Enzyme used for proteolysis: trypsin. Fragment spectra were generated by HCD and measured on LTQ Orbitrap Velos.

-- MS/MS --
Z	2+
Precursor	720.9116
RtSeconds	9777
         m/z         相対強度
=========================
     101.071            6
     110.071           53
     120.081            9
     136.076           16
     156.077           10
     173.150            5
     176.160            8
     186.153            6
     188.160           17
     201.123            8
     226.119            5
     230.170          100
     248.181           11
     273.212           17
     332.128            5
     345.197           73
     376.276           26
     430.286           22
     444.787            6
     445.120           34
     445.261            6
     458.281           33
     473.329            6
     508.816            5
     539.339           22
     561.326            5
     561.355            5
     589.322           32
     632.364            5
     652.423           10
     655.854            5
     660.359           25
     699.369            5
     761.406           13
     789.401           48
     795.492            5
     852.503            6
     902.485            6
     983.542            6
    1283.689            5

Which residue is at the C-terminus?
It is lysine (K).

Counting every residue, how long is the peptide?
Its length is 8 residues.

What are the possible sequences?
(+229.16)-DIMAEIYK(+229.16)
Match confidence: near certain, 99%

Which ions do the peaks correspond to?
136.076 (imm(Y)); 230.170 (cleaved tag); 332.128 (int MAE); 345.197 (b1); 376.276 (y1); 430.286 (a2); 458.281 (b2); 539.339 (y2); 561.326 (a3); 589.322 (b3); 632.364 (a4); 652.423 (y3); 660.359 (b4); 761.406 (a5); 789.401 (b5); 852.503 (y5); 902.485 (b6); 983.542 (y6)

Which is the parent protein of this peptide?
Cathepsin B (CTSB, P07858), residues 238 to 245.